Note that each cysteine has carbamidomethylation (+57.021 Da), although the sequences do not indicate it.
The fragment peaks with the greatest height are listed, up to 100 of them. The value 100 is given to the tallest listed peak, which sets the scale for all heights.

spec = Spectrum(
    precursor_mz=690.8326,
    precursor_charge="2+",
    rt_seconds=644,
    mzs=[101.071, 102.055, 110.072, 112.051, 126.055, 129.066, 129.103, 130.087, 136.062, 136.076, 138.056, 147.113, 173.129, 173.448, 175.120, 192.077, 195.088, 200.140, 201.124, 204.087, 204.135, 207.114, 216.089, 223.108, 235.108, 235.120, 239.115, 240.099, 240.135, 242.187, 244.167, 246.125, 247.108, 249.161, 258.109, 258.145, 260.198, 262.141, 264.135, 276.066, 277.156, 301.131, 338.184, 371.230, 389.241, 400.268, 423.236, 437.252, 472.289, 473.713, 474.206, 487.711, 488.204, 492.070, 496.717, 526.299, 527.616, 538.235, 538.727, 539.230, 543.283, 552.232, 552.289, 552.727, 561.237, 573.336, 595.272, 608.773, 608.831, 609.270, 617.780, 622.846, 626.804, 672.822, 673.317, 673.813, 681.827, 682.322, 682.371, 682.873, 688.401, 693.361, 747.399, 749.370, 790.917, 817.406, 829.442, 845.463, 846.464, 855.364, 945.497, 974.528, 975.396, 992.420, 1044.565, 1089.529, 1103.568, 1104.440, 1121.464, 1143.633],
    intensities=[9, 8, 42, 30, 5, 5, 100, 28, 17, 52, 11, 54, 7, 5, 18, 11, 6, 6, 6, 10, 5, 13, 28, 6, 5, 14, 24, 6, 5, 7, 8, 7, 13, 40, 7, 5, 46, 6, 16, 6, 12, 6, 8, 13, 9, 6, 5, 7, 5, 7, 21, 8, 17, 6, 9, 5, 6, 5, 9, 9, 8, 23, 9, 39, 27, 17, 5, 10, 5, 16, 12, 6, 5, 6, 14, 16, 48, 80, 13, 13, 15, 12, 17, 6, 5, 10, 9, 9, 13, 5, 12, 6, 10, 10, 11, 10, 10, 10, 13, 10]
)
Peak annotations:
  147.11 y1 +K
  260.20 y2 +L
  389.24 y3 +E
  526.30 y4 +H
  845.46 y6 +RY
  423.24 y6++
  1089.53 y8 +ED
  626.80 y9++ +Y
  855.36 b6
  992.42 b7 +H
  496.72 b7++
  1121.46 b8 +E
  561.24 b8++
  617.78 b9++ +L
  129.10 y1-H2O
  130.09 y1-NH3
  242.19 y2-H2O
  371.23 y3-H2O
  975.40 b7-NH3
  487.71 b7-H2O++
  488.20 b7-NH3++
  1104.44 b8-NH3
  552.23 b8-H2O++
  552.73 b8-NH3++
  608.77 b9-H2O++
  609.27 b9-NH3++
  101.07 a1
  264.14 a2
  681.83 p-H2O++
  682.32 p-NH3++
  301.13 internal YH
  102.06 immonium E
  110.07 immonium H
  136.08 immonium Y
What it could be:
* QYEDRYHELK (very strong)
Elemental formula: C61H89N17O20
Theoretical neutral mass: 1379.6470 Da
Matched intensity: 53%
Cleavages seen: 7 of 9
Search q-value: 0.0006
Stretches of unproven order: E3-D4, R5-Y6

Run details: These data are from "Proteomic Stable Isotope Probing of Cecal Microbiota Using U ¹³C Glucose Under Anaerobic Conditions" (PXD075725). Proteomic stable isotope probing was used to identify active members of mouse cecal microbiota that assimilate carbon from glucose. Cecal microbiota were incubated anaerobically in deoxygenated M9 medium with 100% U-13C glucose, and proteins were analysed by metaproteomics to measure 13C incorporation. Conditions of this sample: organism: mouse cecal microbiota; treatment: 100% U-13C glucose labelling; medium: deoxygenated M9 medium with 0.3 g/L sodium thioglycolate; setting: anaerobic incubation. The enzyme used for digestion was trypsin. Mass spectrometer Orbitrap Fusion Lumos, fragmentation HCD.